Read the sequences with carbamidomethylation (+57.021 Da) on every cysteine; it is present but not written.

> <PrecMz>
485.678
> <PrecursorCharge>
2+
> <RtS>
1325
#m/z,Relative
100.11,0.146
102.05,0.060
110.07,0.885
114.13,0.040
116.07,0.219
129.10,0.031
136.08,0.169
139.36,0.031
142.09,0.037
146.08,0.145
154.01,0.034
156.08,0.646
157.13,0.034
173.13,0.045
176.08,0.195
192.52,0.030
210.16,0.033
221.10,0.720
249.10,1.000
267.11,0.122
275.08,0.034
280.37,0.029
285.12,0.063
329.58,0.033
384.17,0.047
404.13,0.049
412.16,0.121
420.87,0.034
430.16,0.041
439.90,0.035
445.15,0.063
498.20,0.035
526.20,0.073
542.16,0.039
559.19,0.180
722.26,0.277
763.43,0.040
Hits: {"(-17.03)-QHYNCEH": 0.99}
Elemental formula: C40H51N13O14S
Cleavages seen: 6 of 6
Species: Homo sapiens
Peak identities:
ion	m/z
E immonium	102.05
H immonium	110.07
Y immonium	136.08
y1	156.08
a2	221.10
b2	249.10
y2-H2O	267.11
internal-NC	275.08
y2	285.12
a3	384.17
internal-NCE	404.13
b3	412.16
y6++	430.16
y3	445.15
b4	526.20
y4-NH3	542.16
y4	559.19
y5	722.26

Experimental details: Sample source (organism): Homo sapiens. Sample conditions: material: cultured cells; method: SILAC triplex (light, medium, heavy), Q Exactive HCD DDA; mixed cell types: embryonic stem cells, embryonic stem cell-derived MSC, bone marrow-derived MSC; extract: nuclear protein fraction; fraction: 7. Fragmentation by HCD.